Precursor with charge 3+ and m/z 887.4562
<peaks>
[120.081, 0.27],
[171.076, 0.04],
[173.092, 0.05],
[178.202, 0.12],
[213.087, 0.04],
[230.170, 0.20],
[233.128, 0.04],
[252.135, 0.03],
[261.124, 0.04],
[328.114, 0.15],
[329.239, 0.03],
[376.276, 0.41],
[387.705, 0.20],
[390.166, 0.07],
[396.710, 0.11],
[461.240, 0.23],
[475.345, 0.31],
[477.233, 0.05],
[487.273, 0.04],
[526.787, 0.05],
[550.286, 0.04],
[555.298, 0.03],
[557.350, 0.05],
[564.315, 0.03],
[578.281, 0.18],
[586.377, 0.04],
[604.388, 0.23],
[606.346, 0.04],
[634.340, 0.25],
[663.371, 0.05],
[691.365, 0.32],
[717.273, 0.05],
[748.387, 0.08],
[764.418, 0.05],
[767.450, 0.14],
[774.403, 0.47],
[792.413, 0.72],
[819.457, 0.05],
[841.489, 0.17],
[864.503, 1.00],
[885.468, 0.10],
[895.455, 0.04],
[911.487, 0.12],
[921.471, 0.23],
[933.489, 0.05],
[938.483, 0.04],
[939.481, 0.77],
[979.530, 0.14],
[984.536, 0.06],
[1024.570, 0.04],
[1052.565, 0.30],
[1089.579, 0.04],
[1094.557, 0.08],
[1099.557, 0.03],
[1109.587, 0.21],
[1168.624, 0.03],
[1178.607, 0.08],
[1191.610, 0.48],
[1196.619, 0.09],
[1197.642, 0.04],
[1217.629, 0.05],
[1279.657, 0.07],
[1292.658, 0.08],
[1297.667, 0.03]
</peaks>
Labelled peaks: [(376.276, "y1"), (475.345, "y2"), (604.388, "y3"), (767.450, "y4"), (864.503, "y5"), (979.530, "y6"), (1094.557, "y7"), (1191.610, "y8"), (1292.658, "y9"), (477.233, "b2"), (578.281, "b3"), (691.365, "b4"), (792.413, "b5"), (939.481, "b6"), (1052.565, "b7"), (1109.587, "b8"), (1196.619, "b9"), (1297.667, "b10"), (586.377, "y3-H2O"), (774.403, "b5-H2O"), (921.471, "b6-H2O"), (1178.607, "b9-H2O"), (1279.657, "b10-H2O"), (550.286, "a3"), (663.371, "a4"), (764.418, "a5"), (911.487, "a6"), (1024.570, "a7"), (1168.624, "a9"), (173.092, "int(TA)"), (213.087, "int(PD)"), (233.128, "int(PY-CO)"), (261.124, "int(PY)"), (328.114, "int(PDD)"), (390.166, "int(PYE)"), (717.273, "int(PDDPYE)"), (120.081, "immonium F"), (230.170, "tag ion")]
Suggested sequence: [TMT6plex]-SC[Carbamidomethyl]TLTFLGSTATPDDPYEVK[TMT6plex] [0.99]
Chemical formula: C112[13C]8H188N24[15N]2O39S
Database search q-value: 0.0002
Protein match: N-acyl-aromatic-L-amino acid amidohydrolase (carboxylate-forming) (Acy3, Q91XE4)
Protein's organism: Mus musculus

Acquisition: The sample is from Mus musculus. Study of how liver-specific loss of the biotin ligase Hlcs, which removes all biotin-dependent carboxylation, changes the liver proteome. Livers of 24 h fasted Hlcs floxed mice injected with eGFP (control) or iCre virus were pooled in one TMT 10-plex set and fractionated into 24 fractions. Liver lysed in 8 M urea/TEAB, digested with LysC and trypsin, TMT 10-plex labelled, basic pH reverse-phase fractionation into 24 fractions, each run 2 h on Easy nLC 1200 with Orbitrap Fusion Lumos, HCD MS2. Conditions of this sample: run type: fraction series; material: liver; genotype: Hlcs floxed; time: 24 h fasted; tmt mix: eGFP-injected control and iCre-injected Hlcs liver knockout; fraction: 5. The digest was prepared with trypsin. Acquisition: HCD on Orbitrap Fusion Lumos.